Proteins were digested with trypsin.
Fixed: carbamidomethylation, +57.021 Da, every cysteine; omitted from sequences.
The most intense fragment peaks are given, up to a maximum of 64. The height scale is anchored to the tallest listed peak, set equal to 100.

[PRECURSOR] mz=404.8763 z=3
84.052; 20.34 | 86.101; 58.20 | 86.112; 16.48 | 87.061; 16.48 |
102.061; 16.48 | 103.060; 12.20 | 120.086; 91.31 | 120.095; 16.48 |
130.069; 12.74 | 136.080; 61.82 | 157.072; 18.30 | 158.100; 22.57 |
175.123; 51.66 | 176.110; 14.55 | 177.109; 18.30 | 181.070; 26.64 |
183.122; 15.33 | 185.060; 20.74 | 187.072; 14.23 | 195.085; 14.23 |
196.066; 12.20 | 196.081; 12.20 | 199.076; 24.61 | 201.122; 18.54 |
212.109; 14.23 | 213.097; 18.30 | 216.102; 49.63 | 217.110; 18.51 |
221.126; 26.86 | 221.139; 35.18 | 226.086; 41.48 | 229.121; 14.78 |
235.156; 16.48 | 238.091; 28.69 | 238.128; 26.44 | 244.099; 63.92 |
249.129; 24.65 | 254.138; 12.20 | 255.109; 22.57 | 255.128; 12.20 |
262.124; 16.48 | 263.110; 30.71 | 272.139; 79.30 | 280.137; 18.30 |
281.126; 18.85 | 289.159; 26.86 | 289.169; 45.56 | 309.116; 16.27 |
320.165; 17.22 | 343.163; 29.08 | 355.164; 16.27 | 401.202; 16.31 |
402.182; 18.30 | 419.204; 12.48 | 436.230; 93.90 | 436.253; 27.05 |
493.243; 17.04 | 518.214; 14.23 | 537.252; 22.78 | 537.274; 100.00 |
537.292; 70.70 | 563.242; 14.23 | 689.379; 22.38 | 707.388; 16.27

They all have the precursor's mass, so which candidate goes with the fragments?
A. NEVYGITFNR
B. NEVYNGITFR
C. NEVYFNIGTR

A; NEVYGITFNR.

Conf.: 0.99
Peak identities: 175.123 [y1], 216.102 [a2], 217.110 [a2 isotope], 226.086 [b2-H2O], 244.099 [b2], 272.139 [y2-NH3], 289.159 [y2], 320.165 [int(VYG)], 343.163 [b3], 419.204 [y3-NH3], 436.230 [y3], 537.274 [y4], 563.242 [b5], 689.379 [y6-H2O], 707.388 [y6]